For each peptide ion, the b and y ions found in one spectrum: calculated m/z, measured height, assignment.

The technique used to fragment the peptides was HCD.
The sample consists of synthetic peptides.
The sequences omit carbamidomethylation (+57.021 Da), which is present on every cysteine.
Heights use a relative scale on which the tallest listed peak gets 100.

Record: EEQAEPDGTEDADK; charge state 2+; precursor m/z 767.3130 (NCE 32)
• 147.113  3 [y_1]
• 259.092  7 [b_2]
• 262.140  3 [y_2]
• 333.177  5 [y_3]
• 387.151  13 [b_3]
• 448.204  8 [y_4]
• 458.188  9 [b_4]
• 474.201  9 [y_9^2+]
• 577.246  5 [y_5]
• 587.231  3 [b_5]
• 678.294  2 [y_6]
• 735.316  18 [y_7]
• 850.342  6 [y_8]
• 947.395  100 [y_9]
• 1076.438  9 [y_10]
• 1147.475  12 [y_11]
• 1275.534  1 [y_12]

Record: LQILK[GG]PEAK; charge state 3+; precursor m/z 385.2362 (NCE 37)
• 147.113  19 [y_1]
• 218.150  60 [y_2]
• 222.626  5 [y_4^2+]
• 242.150  67 [b_2]
• 347.193  11 [y_3]
• 355.234  16 [b_3]
• 444.245  100 [y_4]
• 468.318  2 [b_4]
• 686.383  9 [y_5]
• 799.467  4 [y_6]

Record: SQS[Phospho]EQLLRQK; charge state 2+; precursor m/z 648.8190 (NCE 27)
• 147.113  25 [y_1]
• 216.098  62 [b_2]
• 275.171  23 [y_2]
• 431.272  100 [y_3]
• 457.775  21 [y_7^2+]
• 541.274  50 [y_8^2+]
• 544.357  69 [y_4]
• 657.441  65 [y_5]
• 785.499  81 [y_6]
• 914.542  87 [y_7]
• 1022.467  26 [b_8]
• 1081.540  39 [y_8]
• 1150.525  25 [b_9]

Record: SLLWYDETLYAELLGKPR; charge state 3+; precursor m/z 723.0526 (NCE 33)
• 175.119  24 [y_1]
• 201.123  100 [b_2]
• 272.172  58 [y_2]
• 314.207  30 [b_3]
• 400.267  15 [y_3]
• 457.288  54 [y_4]
• 500.287  10 [b_4]
• 523.803  9 [y_9^2+]
• 570.372  40 [y_5]
• 683.456  23 [y_6]
• 695.390  14 [y_12^2+]
• 752.904  27 [y_13^2+]
• 812.499  33 [y_7]
• 834.436  52 [y_14^2+]
• 883.536  70 [y_8]
• 927.475  32 [y_15^2+]
• 1046.599  73 [y_9]
• 1159.683  28 [y_10]
• 1260.731  21 [y_11]
• 1389.774  10 [y_12]
• 1504.801  17 [y_13]

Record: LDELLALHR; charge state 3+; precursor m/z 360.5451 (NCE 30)
• 156.593  2 [y_2^2+]
• 175.119  29 [y_1]
• 213.135  4 [y_3^2+]
• 229.118  68 [b_2]
• 248.653  6 [y_4^2+]
• 305.195  9 [y_5^2+]
• 312.178  25 [y_2]
• 358.161  28 [b_3]
• 361.737  7 [y_6^2+]
• 425.262  37 [y_3]
• 426.259  7 [y_7^2+]
• 471.245  5 [b_4]
• 483.772  3 [y_8^2+]
• 496.299  100 [y_4]
• 609.383  75 [y_5]
• 722.467  25 [y_6]

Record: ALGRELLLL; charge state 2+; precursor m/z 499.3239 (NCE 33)
• 132.102  20 [y_1]
• 185.128  3 [b_2]
• 245.186  18 [y_2]
• 320.692  2 [b_6^2+]
• 377.235  1 [b_7^2+]
• 398.251  3 [b_4]
• 527.294  5 [b_5]
• 640.378  28 [b_6]
• 753.462  100 [b_7]
• 813.519  14 [y_7]
• 866.546  32 [b_8]

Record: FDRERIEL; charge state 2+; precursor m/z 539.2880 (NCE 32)
• 132.102  10 [y_1]
• 261.145  3 [y_2]
• 263.103  6 [b_2]
• 352.677  21 [b_5^2+]
• 408.240  100 [y_6^2+]
• 409.219  6 [b_6^2+]
• 419.204  7 [b_3]
• 473.741  36 [b_7^2+]
• 530.330  6 [y_4]
• 548.246  5 [b_4]
• 659.372  12 [y_5]

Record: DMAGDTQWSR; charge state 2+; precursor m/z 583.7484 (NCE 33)
• 175.119  15 [y_1]
• 247.075  71 [b_2]
• 262.151  16 [y_2]
• 318.112  8 [b_3]
• 375.133  3 [b_4]
• 448.230  22 [y_3]
• 460.715  2 [y_8^2+]
• 490.160  1 [b_5]
• 576.289  15 [y_4]
• 677.337  49 [y_5]
• 792.363  19 [y_6]
• 849.385  86 [y_7]
• 920.422  100 [y_8]

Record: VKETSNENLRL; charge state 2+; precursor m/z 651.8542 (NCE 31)
• 228.171  18 [b_2]
• 288.203  3 [y_2]
• 357.213  13 [b_3]
• 401.287  2 [y_3]
• 458.261  3 [b_4]
• 515.330  4 [y_4]
• 586.307  4 [b_10^2+]
• 602.320  47 [y_10^2+]
• 644.373  4 [y_5]
• 758.416  9 [y_6]
• 845.448  24 [y_7]
• 946.495  53 [y_8]
• 1075.538  100 [y_9]

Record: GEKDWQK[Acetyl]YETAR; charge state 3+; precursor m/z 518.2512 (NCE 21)
• 175.119  3 [y_1]
• 187.071  12 [b_2]
• 238.627  2 [y_4^2+]
• 246.156  5 [y_2]
• 308.640  2 [b_5^2+]
• 315.166  1 [b_3]
• 320.158  16 [y_5^2+]
• 347.204  29 [y_3]
• 372.669  10 [b_6^2+]
• 405.211  27 [y_6^2+]
• 430.193  5 [b_4]
• 457.722  80 [b_7^2+]
• 469.241  8 [y_7^2+]
• 476.246  75 [y_4]
• 539.254  14 [b_8^2+]
• 562.280  3 [y_8^2+]
• 603.775  8 [b_9^2+]
• 616.273  9 [b_5]
• 619.794  3 [y_9^2+]
• 639.310  100 [y_5]
• 654.299  2 [b_10^2+]
• 683.841  49 [y_10^2+]
• 744.331  18 [b_6]
• 809.415  31 [y_6]
• 914.437  20 [b_7]
• 1077.500  2 [b_8]

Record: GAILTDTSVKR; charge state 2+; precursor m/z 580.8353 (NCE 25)
• 129.066  2 [b_2]
• 175.119  11 [y_1]
• 242.150  100 [b_3]
• 303.214  4 [y_2]
• 353.198  1 [y_6^2+]
• 355.234  22 [b_4]
• 402.282  3 [y_3]
• 403.722  15 [y_7^2+]
• 456.282  10 [b_5]
• 460.264  79 [y_8^2+]
• 489.314  8 [y_4]
• 516.806  58 [y_9^2+]
• 552.325  6 [y_10^2+]
• 571.309  7 [b_6]
• 590.362  30 [y_5]
• 672.356  1 [b_7]
• 705.389  38 [y_6]
• 806.437  98 [y_7]
• 919.521  47 [y_8]
• 1032.605  3 [y_9]